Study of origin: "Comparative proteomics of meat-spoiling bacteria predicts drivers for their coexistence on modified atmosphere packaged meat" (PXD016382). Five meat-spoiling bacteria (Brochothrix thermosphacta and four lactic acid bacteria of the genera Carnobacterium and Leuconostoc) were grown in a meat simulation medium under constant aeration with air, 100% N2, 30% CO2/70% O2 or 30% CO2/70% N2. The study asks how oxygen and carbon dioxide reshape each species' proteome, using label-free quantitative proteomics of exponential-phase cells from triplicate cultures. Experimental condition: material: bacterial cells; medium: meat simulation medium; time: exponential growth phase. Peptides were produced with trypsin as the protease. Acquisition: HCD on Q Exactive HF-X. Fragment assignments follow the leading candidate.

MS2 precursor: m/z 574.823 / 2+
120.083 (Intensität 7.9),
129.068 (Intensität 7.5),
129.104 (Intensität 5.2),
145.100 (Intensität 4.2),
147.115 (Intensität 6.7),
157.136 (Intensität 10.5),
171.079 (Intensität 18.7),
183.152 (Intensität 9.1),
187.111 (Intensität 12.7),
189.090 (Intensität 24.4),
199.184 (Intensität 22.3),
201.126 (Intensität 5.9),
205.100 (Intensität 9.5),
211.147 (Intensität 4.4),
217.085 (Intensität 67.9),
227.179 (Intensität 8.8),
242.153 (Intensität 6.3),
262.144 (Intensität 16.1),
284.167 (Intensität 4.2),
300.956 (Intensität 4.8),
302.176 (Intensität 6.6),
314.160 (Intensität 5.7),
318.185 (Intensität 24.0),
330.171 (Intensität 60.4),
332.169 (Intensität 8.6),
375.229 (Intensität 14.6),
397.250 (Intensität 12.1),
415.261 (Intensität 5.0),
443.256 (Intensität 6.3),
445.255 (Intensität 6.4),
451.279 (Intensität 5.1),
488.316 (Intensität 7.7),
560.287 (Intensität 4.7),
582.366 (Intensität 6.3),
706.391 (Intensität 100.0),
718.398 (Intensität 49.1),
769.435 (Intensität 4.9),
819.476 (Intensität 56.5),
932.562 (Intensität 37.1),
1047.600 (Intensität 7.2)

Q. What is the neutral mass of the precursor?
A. 1147.631 Da, where the mass equals 2 times (m/z − 1.00728).

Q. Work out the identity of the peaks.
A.
y1-H2O+: 129.104
y1+: 147.115
a2+: 189.090
internal-LI-CO: 199.184
internal-SL: 201.126
b2+: 217.085
internal-LI: 227.179
y2+: 262.144
a3+: 302.176
internal-IMS-H2O: 314.160
b3+: 330.171
internal-IMS: 332.169
y3+: 375.229
a4+: 415.261
b4+: 443.256
internal-LIMS: 445.255
y4+: 488.316
y6+: 706.391
y7+: 819.476
y8+: 932.562
y9+: 1047.600

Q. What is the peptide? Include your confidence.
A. {"TDLIMSLLDK": "near certain"}